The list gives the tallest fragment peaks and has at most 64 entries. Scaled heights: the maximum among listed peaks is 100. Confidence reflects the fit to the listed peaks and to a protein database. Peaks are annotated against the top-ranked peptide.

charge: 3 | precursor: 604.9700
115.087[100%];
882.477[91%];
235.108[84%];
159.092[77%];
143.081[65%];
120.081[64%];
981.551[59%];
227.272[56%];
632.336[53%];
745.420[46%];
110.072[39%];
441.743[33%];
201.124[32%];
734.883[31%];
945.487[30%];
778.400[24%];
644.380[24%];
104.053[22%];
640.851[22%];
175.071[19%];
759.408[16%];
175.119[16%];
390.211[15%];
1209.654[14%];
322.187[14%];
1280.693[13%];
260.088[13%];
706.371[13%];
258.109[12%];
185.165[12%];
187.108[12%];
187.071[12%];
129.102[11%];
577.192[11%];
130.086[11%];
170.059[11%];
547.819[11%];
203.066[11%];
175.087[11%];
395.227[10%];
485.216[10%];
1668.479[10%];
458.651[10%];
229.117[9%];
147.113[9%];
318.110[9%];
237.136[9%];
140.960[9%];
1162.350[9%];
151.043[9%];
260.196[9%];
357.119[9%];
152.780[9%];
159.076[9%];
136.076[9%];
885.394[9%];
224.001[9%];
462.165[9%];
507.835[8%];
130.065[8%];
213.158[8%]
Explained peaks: 175.119 = y_1, 390.211 = y_3, 632.336 = y_5, 745.420 = y_6, 882.477 = y_7, 441.743 = y_7^2, 981.551 = y_8, 547.819 = y_9^2, 1209.654 = y_10, 1280.693 = y_11, 640.851 = y_11^2, 706.371 = y_12^2, 734.883 = y_13^2, 778.400 = y_14^2, 143.081 = b_2, 258.109 = b_3, 115.087 = a_2, 159.076 = internal AD-CO, 175.071 = internal DS-CO, 185.165 = internal IV-CO, 187.071 = internal AD, 201.124 = internal DI-CO, 203.066 = internal DS, 213.158 = internal IV, 229.117 = internal DI, 237.136 = internal VH, 260.088 = internal DSG, 318.110 = internal MAD, 104.053 = imm(M), 110.072 = imm(H)
Assignment: AADSGMADIVHIIEQSR 0.99
Modified residues: none | Precursor error: +2.5 ppm | Bonds covered: 13 of 16 | Precursor neutral mass: 1811.888 Da | Residues whose order the peaks leave open: I13-E14, Q15-S16

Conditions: Protease: trypsin. The experiment used HCD for fragmentation.